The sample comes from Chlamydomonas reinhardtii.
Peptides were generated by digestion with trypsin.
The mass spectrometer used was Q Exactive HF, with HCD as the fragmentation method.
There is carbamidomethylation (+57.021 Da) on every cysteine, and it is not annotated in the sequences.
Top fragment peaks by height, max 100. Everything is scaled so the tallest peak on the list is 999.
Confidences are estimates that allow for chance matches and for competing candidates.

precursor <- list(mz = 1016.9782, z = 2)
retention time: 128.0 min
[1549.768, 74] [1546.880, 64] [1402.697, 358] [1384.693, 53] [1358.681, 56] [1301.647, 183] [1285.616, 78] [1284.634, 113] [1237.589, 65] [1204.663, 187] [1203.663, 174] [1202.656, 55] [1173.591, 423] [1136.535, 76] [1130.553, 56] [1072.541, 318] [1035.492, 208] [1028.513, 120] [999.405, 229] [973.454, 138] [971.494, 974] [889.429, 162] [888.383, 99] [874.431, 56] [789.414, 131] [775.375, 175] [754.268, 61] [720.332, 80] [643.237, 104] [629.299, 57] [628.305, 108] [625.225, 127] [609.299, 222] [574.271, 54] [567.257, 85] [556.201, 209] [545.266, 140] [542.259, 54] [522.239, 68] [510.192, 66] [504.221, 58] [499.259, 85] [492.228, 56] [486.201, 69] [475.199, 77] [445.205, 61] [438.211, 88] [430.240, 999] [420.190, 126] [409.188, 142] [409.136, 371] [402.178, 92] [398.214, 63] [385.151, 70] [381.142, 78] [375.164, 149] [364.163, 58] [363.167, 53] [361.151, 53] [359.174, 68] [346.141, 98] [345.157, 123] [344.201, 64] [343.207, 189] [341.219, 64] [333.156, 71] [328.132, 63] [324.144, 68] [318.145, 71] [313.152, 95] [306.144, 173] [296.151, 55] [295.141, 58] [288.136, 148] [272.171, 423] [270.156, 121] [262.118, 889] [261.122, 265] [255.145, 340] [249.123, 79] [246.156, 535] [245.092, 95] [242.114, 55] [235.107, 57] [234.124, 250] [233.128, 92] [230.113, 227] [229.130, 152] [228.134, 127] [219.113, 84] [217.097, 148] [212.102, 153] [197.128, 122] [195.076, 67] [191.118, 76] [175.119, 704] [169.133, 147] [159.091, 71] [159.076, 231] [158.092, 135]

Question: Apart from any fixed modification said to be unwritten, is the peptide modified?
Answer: Yes, the following: oxidation on M13.

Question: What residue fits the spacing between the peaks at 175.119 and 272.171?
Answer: The spacing of 97.052 matches proline (P), whose residue mass is 97.053.

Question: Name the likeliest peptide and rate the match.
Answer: {"SAFNFTQTTPVFM[+15.9949]DSAPR": "99%"}

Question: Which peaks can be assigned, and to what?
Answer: 158.092 [y1-NH3], 159.076 [b2], 175.119 [y1], 255.145 [y2-NH3], 272.171 [y2], 288.136 [b3-H2O], 306.144 [b3], 333.156 [int(AFN)], 343.207 [y3], 345.157 [int(NFT-H2O)], 363.167 [int(NFT)], 402.178 [b4-H2O], 409.188 [int(FNF)], 420.190 [b4], 430.240 [y4], 545.266 [y5], 567.257 [b5], 628.305 [y6-CH4SO], 775.375 [y7-CH4SO], 971.494 [y9-CH4SO], 973.454 [y17^2+], 1035.492 [y9], 1072.541 [y10-CH4SO], 1136.535 [y10], 1173.591 [y11-CH4SO], 1237.589 [y11], 1301.647 [y12-CH4SO], 1402.697 [y13-CH4SO], 1549.768 [y14-CH4SO]

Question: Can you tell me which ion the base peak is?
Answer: The ion at m/z 430.240 is y4, corresponding to the last 4 residues (SAPR), charge 1+.